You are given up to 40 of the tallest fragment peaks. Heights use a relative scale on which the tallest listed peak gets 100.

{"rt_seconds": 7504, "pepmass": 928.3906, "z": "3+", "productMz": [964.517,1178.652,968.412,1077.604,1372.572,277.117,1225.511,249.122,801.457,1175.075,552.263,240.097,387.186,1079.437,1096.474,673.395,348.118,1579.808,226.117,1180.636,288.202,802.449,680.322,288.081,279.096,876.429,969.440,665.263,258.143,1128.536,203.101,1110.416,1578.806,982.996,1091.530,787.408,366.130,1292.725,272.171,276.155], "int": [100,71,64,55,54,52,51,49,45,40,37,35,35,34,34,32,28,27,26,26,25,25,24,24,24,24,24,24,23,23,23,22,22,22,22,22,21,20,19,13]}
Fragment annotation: 276.155 y2, 552.263 y4, 680.322 y5, 968.412 y7, 1096.474 y8, 1225.511 y9, 1372.572 y10, 203.101 b2, 258.143 y2-H2O, 387.186 y3-H2O, 1079.437 y8-NH3
Possible identities:
- TTPQYM(+15.99)EGMEQVFEQC(+57.02)QQFEEK - uncertain
- TTPQYMEGM(+15.99)EQVFEQC(+57.02)QQFEEK - outside chance
The site of the modification is ambiguous.
Organism: Mus musculus; Neutral mass: 2782.150 Da
Likely co-fragmented peptide: FEDGDLTLYQSNAILR (2+, m/z 927.97): 277.117 b2, 288.202 y2, 673.395 y6, 801.457 y7, 964.517 y8, 1077.604 y9, 1178.652 y10, 1578.806 y14

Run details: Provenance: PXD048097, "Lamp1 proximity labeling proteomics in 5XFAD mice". Sample source (organism): Mus musculus. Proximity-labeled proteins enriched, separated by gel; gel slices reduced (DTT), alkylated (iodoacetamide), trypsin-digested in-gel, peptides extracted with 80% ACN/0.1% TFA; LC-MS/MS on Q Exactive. Recorded for this sample: treatment: proximity labeling with Lamp1 bait. The digesting enzyme was trypsin. MS/MS on Q Exactive, fragmentation by HCD.